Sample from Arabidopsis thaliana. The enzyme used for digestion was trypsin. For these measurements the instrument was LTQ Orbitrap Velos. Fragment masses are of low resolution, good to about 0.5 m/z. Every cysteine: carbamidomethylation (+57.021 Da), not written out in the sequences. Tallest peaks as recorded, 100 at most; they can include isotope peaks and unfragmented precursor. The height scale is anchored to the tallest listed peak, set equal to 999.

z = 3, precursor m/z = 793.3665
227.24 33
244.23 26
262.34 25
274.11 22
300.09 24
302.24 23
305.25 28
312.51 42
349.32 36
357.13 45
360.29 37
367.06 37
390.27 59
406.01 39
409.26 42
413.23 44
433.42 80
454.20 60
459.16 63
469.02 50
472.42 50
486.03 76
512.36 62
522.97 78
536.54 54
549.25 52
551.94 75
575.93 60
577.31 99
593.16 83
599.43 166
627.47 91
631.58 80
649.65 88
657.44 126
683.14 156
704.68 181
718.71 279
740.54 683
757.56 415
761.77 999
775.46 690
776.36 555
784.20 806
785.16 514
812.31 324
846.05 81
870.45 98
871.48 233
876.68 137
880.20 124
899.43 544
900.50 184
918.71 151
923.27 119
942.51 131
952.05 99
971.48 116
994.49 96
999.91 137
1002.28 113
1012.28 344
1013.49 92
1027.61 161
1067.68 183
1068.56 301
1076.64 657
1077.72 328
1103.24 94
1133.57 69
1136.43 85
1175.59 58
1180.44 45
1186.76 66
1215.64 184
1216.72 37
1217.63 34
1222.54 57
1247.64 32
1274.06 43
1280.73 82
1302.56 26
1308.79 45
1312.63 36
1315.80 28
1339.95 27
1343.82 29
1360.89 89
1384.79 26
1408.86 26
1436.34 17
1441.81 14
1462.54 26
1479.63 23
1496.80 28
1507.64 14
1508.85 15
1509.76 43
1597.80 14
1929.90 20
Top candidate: LLEGEDAHLSSQQASGQS[+27.9949]YSSR
Estimated probability: 0.70
Other contenders: LLEGEDAHLSSQQAS[+27.9949]GQSYSSR, 0.05; something unlisted, 0.25
Localization is not certain.
Neutral mass: 2377.078 Da
Interpreted peaks (best match): b2 = 227.24; y2-18 = 244.23; y2 = 262.34; y3 = 349.32; b4 = 413.23; b8^2 = 433.42; y4 = 512.36; y5 = 627.47; y12^2 or b6 = 657.44; b13^2 = 704.68; b14^2 = 740.54; y14^2 = 757.56; b15^2 = 784.20; y7 = 812.31; b17^2 = 876.68; y8 = 899.43; y8 iso1 = 900.50; y17^2 = 918.71; y19^2 = 1012.28; y20-18^2 = 1067.68; y20^2 = 1076.64; b12 = 1280.73; b13 = 1408.86; b14 = 1479.63